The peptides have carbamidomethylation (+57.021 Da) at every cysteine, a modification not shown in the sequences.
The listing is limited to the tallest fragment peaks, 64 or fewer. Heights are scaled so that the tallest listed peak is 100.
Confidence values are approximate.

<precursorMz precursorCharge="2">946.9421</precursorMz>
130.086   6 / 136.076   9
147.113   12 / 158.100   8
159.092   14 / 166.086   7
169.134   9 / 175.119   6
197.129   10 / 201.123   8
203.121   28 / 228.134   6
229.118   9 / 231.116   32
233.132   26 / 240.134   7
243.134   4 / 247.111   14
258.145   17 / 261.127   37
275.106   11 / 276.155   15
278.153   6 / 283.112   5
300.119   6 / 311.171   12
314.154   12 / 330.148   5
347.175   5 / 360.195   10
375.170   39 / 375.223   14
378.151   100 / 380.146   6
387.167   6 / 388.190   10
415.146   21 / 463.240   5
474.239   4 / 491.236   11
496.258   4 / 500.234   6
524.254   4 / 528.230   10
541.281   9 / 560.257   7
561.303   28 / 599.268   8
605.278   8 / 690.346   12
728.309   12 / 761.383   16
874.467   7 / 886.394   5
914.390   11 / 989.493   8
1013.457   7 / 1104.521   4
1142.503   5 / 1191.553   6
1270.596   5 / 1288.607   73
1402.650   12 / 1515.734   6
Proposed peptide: MVM(+15.99)LNPSDDIAEWVEK
Confidence in the match: toss-up, 55%
Runners-up: M(+15.99)VMLNPSDDIAEWVEK (toss-up, 45%)
The site of the modification is ambiguous.
Organism: Aliivibrio salmonicida
Observed mass: 1891.870 Da
Peaks accounted for, taking the likeliest candidate:
* 378.151 = b3
* 1288.607 = y11
* 375.170 = int M(+15.99)LN
* 261.127 = int M(+15.99)L
* 231.116 = b2
* 203.121 = a2
* 561.303 = y4
* 233.132 = int M(+15.99)L-CO
* 415.146 = int PSDD
* 258.145 = y2-H2O
* 761.383 = y6
* 276.155 = y2
* 375.223 = y3
* 247.111 = int VM(+15.99)
* 159.092 = immonium W
* 147.113 = y1
* 690.346 = y5
* 314.154 = b3-CH4SO
* 1402.650 = y12
* 491.236 = b4
* 528.230 = int PSDDI
* 360.195 = int VM(+15.99)L
* 229.118 = int DI
* 541.281 = b5-CH4SO
* 201.123 = int DI-CO
* 605.278 = b5
* 989.493 = y8
* 599.268 = int PSDDIA
* 874.467 = y7
* 300.119 = int PSD
* 130.086 = y1-NH3
* 1515.734 = y13
* 1191.553 = y10
* 387.167 = int AEW
* 228.134 = int LN
* 463.240 = a4
* 1270.596 = y11-H2O
* 1104.521 = y9
* 474.239 = int VM(+15.99)LN

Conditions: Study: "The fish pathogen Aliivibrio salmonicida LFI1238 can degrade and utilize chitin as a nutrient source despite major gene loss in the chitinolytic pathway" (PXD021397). Sample origin: Aliivibrio salmonicida LFI1238. Sample conditions: strain: LFI1238; medium: minimal medium with 1% beta-chitin as sole carbon source; time: mid-exponential phase. Proteolysis: trypsin. Fragmentation by HCD; spectra measured on Q Exactive.